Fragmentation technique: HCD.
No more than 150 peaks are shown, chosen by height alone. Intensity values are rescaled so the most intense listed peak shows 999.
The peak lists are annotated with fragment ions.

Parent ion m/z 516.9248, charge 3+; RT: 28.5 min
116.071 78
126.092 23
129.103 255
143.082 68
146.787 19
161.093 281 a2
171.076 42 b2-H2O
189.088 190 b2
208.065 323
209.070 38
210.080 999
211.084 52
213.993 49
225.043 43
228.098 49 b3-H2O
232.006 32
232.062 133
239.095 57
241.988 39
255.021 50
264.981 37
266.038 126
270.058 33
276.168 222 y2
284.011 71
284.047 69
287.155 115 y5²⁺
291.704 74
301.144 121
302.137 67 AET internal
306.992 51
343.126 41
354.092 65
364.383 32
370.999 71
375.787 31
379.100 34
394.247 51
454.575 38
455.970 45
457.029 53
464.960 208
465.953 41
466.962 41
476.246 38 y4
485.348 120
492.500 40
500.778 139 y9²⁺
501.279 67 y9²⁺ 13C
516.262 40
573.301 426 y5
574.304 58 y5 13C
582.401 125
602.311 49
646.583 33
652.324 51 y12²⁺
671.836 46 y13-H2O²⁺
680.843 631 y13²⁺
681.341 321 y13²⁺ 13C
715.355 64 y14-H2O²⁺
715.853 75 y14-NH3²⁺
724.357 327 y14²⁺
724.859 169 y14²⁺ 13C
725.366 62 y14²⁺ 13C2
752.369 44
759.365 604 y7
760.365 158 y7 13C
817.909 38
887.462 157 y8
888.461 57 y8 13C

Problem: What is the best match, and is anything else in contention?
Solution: TSGTSDLKGEPAETR (prob. 0.99)

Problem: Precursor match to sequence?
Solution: We calculate m/z 516.9215, so the error is +6.3 ppm.